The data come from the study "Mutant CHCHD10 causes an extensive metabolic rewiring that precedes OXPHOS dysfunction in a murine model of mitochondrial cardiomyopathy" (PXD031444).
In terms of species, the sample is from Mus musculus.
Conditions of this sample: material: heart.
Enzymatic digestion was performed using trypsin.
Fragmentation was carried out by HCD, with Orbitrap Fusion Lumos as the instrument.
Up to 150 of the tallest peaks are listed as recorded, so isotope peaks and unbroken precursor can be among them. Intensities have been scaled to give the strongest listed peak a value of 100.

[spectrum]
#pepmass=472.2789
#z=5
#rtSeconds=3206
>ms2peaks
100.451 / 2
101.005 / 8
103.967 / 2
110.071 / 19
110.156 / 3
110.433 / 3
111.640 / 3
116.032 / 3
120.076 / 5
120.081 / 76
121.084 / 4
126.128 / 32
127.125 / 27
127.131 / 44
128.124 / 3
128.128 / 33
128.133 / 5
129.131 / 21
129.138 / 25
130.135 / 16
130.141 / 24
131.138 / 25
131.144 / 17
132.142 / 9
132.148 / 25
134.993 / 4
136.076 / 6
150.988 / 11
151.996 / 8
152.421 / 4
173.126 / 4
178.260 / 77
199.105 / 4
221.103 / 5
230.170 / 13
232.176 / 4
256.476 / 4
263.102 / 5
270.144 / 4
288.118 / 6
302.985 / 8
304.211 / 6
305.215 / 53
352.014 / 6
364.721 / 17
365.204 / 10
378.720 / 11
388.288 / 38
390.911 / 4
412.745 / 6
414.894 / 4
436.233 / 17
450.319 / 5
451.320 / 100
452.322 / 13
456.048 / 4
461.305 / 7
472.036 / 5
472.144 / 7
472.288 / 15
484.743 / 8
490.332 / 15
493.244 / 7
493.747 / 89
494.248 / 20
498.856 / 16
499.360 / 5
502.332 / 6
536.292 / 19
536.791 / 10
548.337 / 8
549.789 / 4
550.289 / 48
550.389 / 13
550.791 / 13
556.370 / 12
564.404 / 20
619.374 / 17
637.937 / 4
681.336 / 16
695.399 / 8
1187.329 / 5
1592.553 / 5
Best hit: GK(tmtpro)EHDDIFDK(tmtpro)LK(tmtpro)
Probability: 0.99
Molecular formula: C88[13C]21H176N20[15N]6O30
Calculated monoisotopic mass: 2356.3572 Da
Mass error: +0.4 ppm
Share of listed intensity explained: 69%
Bonds covered: 10 of 11
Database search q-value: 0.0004
Order taken from the database: G1-K2
Explained peaks:
ion	m/z
imm. H	110.07
imm. F	120.08
imm. F isotope	121.08
reporter ion	126.13
reporter ion	127.13
reporter ion	127.13
reporter ion	128.12
reporter ion	128.13
reporter ion	128.13
reporter ion	129.13
reporter ion	129.14
reporter ion	130.14
reporter ion	130.14
reporter ion	131.14
reporter ion	131.14
reporter ion	132.14
reporter ion	132.15
internal FD	263.10
tag ion	305.22
b4^2+	378.72
b5^2+	436.23
y1	451.32
y1 isotope	452.32
b6-18^2+	484.74
b2	490.33
b6^2+	493.75
b6^2+ isotope	494.25
y3^2+	498.86
y3^2+ isotope	499.36
internal DK(tmtpro)	548.34
b7^2+	550.29
b7^2+ isotope	550.79
y4^2+	556.37
y2	564.40
b3	619.37
b9^2+	681.34